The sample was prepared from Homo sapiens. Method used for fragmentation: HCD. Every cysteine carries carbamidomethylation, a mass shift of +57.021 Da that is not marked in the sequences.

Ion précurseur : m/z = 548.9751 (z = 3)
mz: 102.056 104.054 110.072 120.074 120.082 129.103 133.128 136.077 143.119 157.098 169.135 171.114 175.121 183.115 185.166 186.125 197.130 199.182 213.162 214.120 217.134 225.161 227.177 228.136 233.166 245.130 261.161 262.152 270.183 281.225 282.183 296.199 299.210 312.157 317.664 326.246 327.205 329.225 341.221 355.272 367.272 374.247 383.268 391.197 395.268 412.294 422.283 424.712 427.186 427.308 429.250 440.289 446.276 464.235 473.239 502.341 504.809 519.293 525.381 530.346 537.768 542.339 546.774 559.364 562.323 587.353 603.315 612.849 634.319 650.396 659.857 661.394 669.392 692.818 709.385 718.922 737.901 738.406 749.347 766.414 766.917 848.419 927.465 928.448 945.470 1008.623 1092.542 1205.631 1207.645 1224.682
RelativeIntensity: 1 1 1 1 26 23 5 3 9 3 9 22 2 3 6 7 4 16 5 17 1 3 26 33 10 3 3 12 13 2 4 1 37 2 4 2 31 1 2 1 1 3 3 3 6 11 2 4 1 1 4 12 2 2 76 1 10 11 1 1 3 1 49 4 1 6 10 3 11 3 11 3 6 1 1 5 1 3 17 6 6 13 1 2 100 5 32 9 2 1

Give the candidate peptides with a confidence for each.
LGGVLLFPVDDKESR
Estimated probability: 99%
Alternatives: none close

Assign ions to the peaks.
m/z 945.470: y8
m/z 473.239: y8^2+
m/z 546.774: y9^2+
m/z 299.210: a4
m/z 228.136: b3
m/z 1092.542: y9
m/z 327.205: b4
m/z 120.082: immonium F
m/z 227.177: internal-LL
m/z 129.103: internal-GV-CO
m/z 171.114: b2
m/z 749.347: y6
m/z 214.120: internal-GGV
m/z 199.182: internal-LL-CO
m/z 848.419: y7
m/z 270.183: internal-GVL
m/z 262.152: y2
m/z 440.289: b5
m/z 659.857: y11^2+
m/z 519.293: y4
m/z 412.294: a5
m/z 634.319: y5
m/z 233.166: internal-LF-CO
m/z 603.315: y10^2+
m/z 1205.631: y10
m/z 143.119: a2
m/z 169.135: internal-PV-CO
m/z 766.917: y14^2+ 13C
m/z 766.414: y14^2+
m/z 185.166: internal-VL-CO
m/z 213.162: internal-VL
m/z 424.712: y7^2+
m/z 197.130: internal-PV
m/z 317.664: y5^2+
m/z 261.161: internal-LF
m/z 391.197: y3
m/z 157.098: internal-GV
m/z 537.768: y9-H2O^2+
m/z 245.130: internal-FP
m/z 383.268: internal-GVLL
m/z 374.247: internal-LLF
m/z 422.283: b5-H2O
m/z 175.121: y1
m/z 928.448: y8-NH3
m/z 312.157: internal-PVD
m/z 464.235: y8-H2O^2+
m/z 326.246: internal-VLL
m/z 709.385: y12^2+
m/z 217.134: internal-FP-CO
m/z 737.901: y13^2+
m/z 927.465: y8-H2O
m/z 427.186: internal-PVDD
m/z 102.056: immonium E

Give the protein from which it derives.
Chromodomain-helicase-DNA-binding protein 1-like (CHD1L, Q86WJ1), residues 777 to 791.

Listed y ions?
y1, y2, y3, y4, y5, y6, y7, y8, y9, y10, y11, y12, y13 and y14.

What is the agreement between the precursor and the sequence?
The calculated m/z comes out at 548.9700, for an error of +9.2 ppm.

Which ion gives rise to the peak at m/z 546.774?
That's y9^2+ at m/z 546.774, in other words the last 9 residues (FPVDDKESR), charge 2+.